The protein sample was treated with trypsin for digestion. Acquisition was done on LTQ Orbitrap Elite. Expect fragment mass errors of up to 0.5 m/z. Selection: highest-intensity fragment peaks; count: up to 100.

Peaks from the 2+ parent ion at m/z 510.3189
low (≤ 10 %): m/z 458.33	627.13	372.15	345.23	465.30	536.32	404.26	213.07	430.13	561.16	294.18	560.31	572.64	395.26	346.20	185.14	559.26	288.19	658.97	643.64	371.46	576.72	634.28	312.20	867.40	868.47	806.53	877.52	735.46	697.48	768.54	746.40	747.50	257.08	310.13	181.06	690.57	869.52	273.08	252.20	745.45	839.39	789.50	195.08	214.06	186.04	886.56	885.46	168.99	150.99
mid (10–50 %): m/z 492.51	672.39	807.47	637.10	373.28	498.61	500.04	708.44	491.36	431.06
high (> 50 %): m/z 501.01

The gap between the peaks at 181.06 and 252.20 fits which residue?
The residue matching the gap of 71.14 is alanine (A), residue mass 71.04.

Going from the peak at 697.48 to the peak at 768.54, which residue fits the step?
The observed gap, 71.06, agrees with the residue mass of alanine (A), 71.04.

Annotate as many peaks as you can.
181.06 y_1, 252.20 y_2, 536.32 y_5, 708.44 y_7, 807.47 y_8, 213.07 b_2, 312.20 b_3, 697.48 b_7, 768.54 b_8, 789.50 y_8-H2O, 294.18 b_3-H2O, 185.14 a_2, 501.01 precursor-H2O++

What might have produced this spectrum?
VLVATNVAAR[+6.0201]
Confidence in the match: confident, 99%
Other candidates: none